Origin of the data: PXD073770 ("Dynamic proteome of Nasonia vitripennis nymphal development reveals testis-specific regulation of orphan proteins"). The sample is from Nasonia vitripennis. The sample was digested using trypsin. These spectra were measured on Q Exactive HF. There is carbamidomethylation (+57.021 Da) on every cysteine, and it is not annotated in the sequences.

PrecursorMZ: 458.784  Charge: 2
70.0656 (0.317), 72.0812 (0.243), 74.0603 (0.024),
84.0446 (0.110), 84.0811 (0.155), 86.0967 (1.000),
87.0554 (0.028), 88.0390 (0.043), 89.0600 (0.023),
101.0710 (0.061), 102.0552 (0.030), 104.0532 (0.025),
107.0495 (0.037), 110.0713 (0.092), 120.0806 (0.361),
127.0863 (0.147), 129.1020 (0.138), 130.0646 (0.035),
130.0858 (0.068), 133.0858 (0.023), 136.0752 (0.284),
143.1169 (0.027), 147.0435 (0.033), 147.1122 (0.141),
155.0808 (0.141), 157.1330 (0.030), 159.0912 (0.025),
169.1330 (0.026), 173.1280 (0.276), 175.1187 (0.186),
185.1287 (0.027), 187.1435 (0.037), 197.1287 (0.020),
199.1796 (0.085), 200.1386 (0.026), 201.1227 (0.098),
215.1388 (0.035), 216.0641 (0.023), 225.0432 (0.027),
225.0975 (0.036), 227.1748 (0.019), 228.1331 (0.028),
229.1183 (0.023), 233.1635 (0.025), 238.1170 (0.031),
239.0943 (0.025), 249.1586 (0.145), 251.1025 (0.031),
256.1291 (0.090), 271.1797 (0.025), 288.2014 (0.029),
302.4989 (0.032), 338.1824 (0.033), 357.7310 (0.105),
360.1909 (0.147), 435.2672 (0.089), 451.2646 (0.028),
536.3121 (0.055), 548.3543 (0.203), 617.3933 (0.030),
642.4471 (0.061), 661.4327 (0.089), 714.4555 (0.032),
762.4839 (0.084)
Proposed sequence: GPTLLFIR
Probability: 99%
Mods: none
Chemical formula: C44H73N11O10
Calculated monoisotopic mass: 915.5542 Da
Matched intensity: 51%
Bond coverage: 6 of 7
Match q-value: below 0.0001
Protein: TLDc domain-containing protein (A0A7M7LJN8)
Neutral mass: 915.553 Da
Identified fragments:
70.0656 (0.317) immonium P, 72.0812 (0.243) ?, 74.0603 (0.024) immonium T,
84.0446 (0.110) ?, 84.0811 (0.155) ?, 86.0967 (1.000) immonium L/I,
87.0554 (0.028) ?, 88.0390 (0.043) ?, 89.0600 (0.023) ?,
101.0710 (0.061) ?, 102.0552 (0.030) ?, 104.0532 (0.025) ?,
107.0495 (0.037) ?, 110.0713 (0.092) ?, 120.0806 (0.361) immonium F,
127.0863 (0.147) a2+, 129.1020 (0.138) ?, 130.0646 (0.035) ?,
130.0858 (0.068) ?, 133.0858 (0.023) ?, 136.0752 (0.284) ?,
143.1169 (0.027) ?, 147.0435 (0.033) ?, 147.1122 (0.141) ?,
155.0808 (0.141) b2+, 157.1330 (0.030) ?, 159.0912 (0.025) ?,
169.1330 (0.026) ?, 173.1280 (0.276) ?, 175.1187 (0.186) y1+,
185.1287 (0.027) ?, 187.1435 (0.037) int TL-CO, 197.1287 (0.020) int TL-H2O,
199.1796 (0.085) int LL-CO, 200.1386 (0.026) ?, 201.1227 (0.098) ?,
215.1388 (0.035) int TL, 216.0641 (0.023) ?, 225.0432 (0.027) ?,
225.0975 (0.036) ?, 227.1748 (0.019) int LL, 228.1331 (0.028) a3+,
229.1183 (0.023) ?, 233.1635 (0.025) ?, 238.1170 (0.031) b3-H2O+,
239.0943 (0.025) ?, 249.1586 (0.145) ?, 251.1025 (0.031) ?,
256.1291 (0.090) b3+, 271.1797 (0.025) y2-NH3+, 288.2014 (0.029) y2+,
302.4989 (0.032) ?, 338.1824 (0.033) ?, 357.7310 (0.105) ?,
360.1909 (0.147) ?, 435.2672 (0.089) y3+, 451.2646 (0.028) ?,
536.3121 (0.055) ?, 548.3543 (0.203) y4+, 617.3933 (0.030) ?,
642.4471 (0.061) ?, 661.4327 (0.089) y5+, 714.4555 (0.032) ?,
762.4839 (0.084) y6+